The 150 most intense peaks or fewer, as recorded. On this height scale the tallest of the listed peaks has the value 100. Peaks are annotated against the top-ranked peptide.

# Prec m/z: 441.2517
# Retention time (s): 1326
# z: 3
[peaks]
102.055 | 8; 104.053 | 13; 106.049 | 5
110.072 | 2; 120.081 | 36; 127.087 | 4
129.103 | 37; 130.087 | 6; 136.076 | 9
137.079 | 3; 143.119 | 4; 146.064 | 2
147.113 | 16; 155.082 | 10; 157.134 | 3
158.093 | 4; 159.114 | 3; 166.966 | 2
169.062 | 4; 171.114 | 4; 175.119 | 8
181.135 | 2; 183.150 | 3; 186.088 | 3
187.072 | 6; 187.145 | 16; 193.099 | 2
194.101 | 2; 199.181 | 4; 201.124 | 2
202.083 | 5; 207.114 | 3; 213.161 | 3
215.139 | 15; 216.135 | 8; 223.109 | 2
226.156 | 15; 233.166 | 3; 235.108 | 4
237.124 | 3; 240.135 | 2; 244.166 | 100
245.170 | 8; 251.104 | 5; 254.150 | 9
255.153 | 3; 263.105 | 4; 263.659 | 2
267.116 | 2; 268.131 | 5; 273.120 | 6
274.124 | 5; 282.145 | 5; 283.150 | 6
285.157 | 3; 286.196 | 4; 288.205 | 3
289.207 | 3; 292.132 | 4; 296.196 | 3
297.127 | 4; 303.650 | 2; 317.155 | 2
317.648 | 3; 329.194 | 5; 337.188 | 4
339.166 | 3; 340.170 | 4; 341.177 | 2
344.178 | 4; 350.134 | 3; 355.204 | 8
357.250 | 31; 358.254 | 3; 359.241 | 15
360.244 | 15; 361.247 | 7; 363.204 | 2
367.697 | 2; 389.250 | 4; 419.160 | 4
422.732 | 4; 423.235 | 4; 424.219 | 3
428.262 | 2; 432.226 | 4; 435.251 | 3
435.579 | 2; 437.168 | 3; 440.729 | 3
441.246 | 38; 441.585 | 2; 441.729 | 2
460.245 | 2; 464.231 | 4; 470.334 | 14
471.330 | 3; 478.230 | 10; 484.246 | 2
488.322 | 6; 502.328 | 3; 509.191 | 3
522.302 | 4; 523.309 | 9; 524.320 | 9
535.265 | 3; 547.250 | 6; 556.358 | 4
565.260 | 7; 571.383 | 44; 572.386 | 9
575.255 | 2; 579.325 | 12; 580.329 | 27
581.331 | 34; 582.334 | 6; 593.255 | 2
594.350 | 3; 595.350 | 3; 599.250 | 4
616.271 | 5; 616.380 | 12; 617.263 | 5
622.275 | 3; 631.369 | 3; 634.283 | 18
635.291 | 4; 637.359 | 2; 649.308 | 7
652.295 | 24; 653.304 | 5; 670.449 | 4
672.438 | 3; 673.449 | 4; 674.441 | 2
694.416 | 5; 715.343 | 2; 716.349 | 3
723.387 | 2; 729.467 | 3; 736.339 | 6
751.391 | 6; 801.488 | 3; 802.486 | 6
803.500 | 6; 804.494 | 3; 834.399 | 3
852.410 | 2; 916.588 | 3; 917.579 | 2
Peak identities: 147.113 [y1] | 244.166 [y2] | 357.250 [y3] | 470.334 [y4] | 571.383 [y5] | 286.196 [y5(2+)] | 670.449 [y6] | 216.135 [b2] | 363.204 [b3] | 478.230 [b4] | 565.260 [b5] | 652.295 [b6] | 852.410 [b8] | 129.103 [y1-H2O] | 130.087 [y1-NH3] | 226.156 [y2-H2O] | 547.250 [b5-H2O] | 634.283 [b6-H2O] | 317.648 [b6-H2O(2+)] | 834.399 [b8-H2O] | 435.251 [parent-H2O(3+)] | 435.579 [parent-NH3(3+)] | 187.145 [int. TI-CO] | 201.124 [int. VT] | 215.139 [int. TI] | 235.108 [int. FD-CO] | 263.105 [int. FD] | 350.134 [int. FDS] | 437.168 [int. FDSS] | 120.081 [F immonium] | 245.170 [y2 13C] | 358.254 [y3 13C] | 572.386 [y5 13C] | 635.291 [b6-H2O 13C] | 653.304 [b6 13C]
Top candidate: SKFDSSVTIIPK
Match confidence: 99%
Modifications: none; Theoretical neutral mass: 1320.7289 Da; Share of listed intensity explained: 45%; Bonds covered: 10 of 11; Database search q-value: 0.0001; Protein: Methyl-coenzyme M reductase I, protein D (mcrD, Q6LWZ8); Position in protein: 143-154; Taxon: Methanococcus maripaludis; Measured neutral mass: 1320.733 Da; Order not fixed by the main ion series: S1-K2

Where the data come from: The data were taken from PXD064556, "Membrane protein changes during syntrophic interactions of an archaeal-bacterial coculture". The study's record names Nitratidesulfovibrio vulgaris str. Hildenborough and Methanococcus maripaludis S2. Recorded for this sample: treatment: monoculture; material: whole cells; medium: CCMA medium, anaerobic, 37 °C; time: stationary phase. Cleaved with trypsin. Spectra were acquired by HCD fragmentation; the instrument was Orbitrap Exploris 480.